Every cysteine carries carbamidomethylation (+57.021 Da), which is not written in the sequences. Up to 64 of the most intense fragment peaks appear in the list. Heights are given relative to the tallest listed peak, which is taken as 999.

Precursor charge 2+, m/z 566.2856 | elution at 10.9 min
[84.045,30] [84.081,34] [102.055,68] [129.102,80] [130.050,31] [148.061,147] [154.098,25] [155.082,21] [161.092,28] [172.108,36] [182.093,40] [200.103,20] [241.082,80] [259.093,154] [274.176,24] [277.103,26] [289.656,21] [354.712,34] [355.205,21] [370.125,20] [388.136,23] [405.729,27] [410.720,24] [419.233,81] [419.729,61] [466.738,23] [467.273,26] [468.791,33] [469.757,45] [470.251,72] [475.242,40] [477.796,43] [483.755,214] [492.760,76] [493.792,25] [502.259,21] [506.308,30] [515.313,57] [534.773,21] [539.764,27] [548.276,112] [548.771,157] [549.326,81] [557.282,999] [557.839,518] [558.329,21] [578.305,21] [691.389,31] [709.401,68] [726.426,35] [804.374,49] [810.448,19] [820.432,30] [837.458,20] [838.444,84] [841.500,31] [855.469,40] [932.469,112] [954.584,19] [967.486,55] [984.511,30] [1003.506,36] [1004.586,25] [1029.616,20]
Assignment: QAKRLEEEE 99%
Modifications: none; Monoisotopic mass: 1130.5568 Da; Precursor mass error: -0.1 ppm; Explained intensity: 60%; Source protein: 28S rRNA (uridine-N(3))-methyltransferase (SPOUT1, Q5T280); Taxon: Homo sapiens; Observed mass: 1130.557 Da
Annotation: prec-H2O²⁺ 557.282, b8-H2O²⁺ 483.755, y2-H2O 259.093, y1 148.061, y7 932.469, b7-NH3 838.444, b7-H2O²⁺ 419.233, b8²⁺ 492.760, b6-NH3 709.401, Imm-E 102.055, b7-NH3²⁺ 419.729, b8-NH3 967.486, y6 804.374, b7 855.469, b2-H2O 182.093, a2 172.108, y8 1003.506, b6 726.426, Imm-K-NH3 84.081, b6-H2O²⁺ 354.712, y1-H2O 130.050, Imm-E-H2O 84.045, b8 984.511, b4-NH3 467.273, y2 277.103, y7²⁺ 466.738, y3-H2O 388.136, y8²⁺ 502.259, b6-NH3²⁺ 355.205, b7-H2O 837.458, b2 200.103

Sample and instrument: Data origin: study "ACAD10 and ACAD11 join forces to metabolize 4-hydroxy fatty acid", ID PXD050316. The sample originates from Homo sapiens. The sample: material: cell lysate affinity pull-down; extract: anti-HA pull-down. Proteolysis was carried out with Glu-C. Tandem mass spectra were obtained on Orbitrap Fusion Lumos by means of HCD fragmentation.